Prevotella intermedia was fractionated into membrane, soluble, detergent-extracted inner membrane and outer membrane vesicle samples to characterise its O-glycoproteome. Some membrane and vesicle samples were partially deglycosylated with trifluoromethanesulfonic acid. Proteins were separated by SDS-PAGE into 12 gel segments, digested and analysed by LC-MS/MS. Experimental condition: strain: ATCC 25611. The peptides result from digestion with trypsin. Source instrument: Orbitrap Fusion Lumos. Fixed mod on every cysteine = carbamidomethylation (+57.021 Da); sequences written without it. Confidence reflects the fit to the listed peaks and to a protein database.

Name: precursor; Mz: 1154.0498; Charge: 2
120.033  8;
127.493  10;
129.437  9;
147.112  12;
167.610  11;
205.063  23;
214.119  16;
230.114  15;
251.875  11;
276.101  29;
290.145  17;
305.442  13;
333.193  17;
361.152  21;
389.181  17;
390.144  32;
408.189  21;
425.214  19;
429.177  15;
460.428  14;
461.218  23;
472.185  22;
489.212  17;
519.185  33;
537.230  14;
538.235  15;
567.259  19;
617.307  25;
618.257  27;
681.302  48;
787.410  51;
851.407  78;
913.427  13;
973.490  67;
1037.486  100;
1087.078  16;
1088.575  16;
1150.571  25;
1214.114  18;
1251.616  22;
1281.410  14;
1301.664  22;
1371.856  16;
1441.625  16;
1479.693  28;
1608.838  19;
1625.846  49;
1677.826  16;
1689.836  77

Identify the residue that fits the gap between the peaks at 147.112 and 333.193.
A difference of 186.081 is observed; it matches tryptophan (W), residue mass 186.079.

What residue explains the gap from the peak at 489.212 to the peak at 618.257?
Gap 129.045: glutamate (E), residue mass 129.043.

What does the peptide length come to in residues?
The peptide is 20 residues long.

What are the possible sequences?
VNM(+15.99)GAEPLNNTIWGLNM(+15.99)SWK
Certainty: confident

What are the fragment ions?
147.112 is y1 +K; 333.193 is y2 +W; 567.259 is y4 +M(+15.99)S; 681.302 is y5 +N; 851.407 is y7 +GL; 1037.486 is y8 +W; 1150.571 is y9 +I; 1251.616 is y10 +T; 1479.693 is y12 +NN; 1689.836 is y14 +PL; 214.119 is b2 +VN; 361.152 is b3 +M(+15.99); 489.212 is b5 +GA; 618.257 is b6 +E; 787.410 is y7-CH4SO; 973.490 is y8-CH4SO; 617.307 is y10-H2O++; 1301.664 is y11-CH4SO; 1625.846 is y14-CH4SO; 425.214 is b5-CH4SO; 472.185 is b5-NH3; 461.218 is a5; 205.063 is internal M(+15.99)G; 276.101 is internal M(+15.99)GA; 390.144 is internal NM(+15.99)GA

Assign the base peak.
Assignment for m/z 1037.486: y8, i.e. the last 8 residues (WGLNMSWK), charge 1+.

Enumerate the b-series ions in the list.
b2, b3, b5 and b6.